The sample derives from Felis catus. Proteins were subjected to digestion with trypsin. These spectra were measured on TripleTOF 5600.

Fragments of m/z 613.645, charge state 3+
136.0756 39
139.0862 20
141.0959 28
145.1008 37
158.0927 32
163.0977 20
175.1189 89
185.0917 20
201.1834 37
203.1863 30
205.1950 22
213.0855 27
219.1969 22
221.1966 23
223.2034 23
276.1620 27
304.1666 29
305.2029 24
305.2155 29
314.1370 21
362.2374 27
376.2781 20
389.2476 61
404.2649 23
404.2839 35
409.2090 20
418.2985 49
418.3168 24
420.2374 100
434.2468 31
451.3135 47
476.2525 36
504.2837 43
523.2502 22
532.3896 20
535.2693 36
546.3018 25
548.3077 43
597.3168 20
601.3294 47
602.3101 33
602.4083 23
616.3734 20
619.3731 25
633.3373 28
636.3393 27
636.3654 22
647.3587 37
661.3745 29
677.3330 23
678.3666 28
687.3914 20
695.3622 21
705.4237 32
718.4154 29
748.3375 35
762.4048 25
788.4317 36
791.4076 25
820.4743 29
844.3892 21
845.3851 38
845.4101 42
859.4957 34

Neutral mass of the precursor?
1837.913 Da, the result of (m/z minus 1.00728) times 3.

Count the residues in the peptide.
It has 13 residues.

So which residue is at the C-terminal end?
It is arginine (R).

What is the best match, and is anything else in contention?
(itraq8)-ENVDQEALLNYAR
Match probability: 99%
Next best: none close

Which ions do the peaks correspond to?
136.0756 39 Imm-Y
139.0862 20 none
141.0959 28 none
145.1008 37 none
158.0927 32 y1-NH3
163.0977 20 none
175.1189 89 y1
185.0917 20 none
201.1834 37 none
203.1863 30 none
205.1950 22 none
213.0855 27 none
219.1969 22 none
221.1966 23 none
223.2034 23 none
276.1620 27 none
304.1666 29 none
305.2029 24 none
305.2155 29 none
314.1370 21 none
362.2374 27 none
376.2781 20 none
389.2476 61 none
404.2649 23 none
404.2839 35 none
409.2090 20 none
418.2985 49 none
418.3168 24 none
420.2374 100 none
434.2468 31 b1
451.3135 47 none
476.2525 36 none
504.2837 43 none
523.2502 22 none
532.3896 20 none
535.2693 36 none
546.3018 25 none
548.3077 43 b2
597.3168 20 none
601.3294 47 none
602.3101 33 none
602.4083 23 none
616.3734 20 none
619.3731 25 a3
633.3373 28 none
636.3393 27 y5
636.3654 22 none
647.3587 37 b3
661.3745 29 none
677.3330 23 none
678.3666 28 none
687.3914 20 none
695.3622 21 none
705.4237 32 none
718.4154 29 none
748.3375 35 none
762.4048 25 b4
788.4317 36 none
791.4076 25 none
820.4743 29 y7
844.3892 21 none
845.3851 38 none
845.4101 42 none
859.4957 34 none

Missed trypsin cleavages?
None present.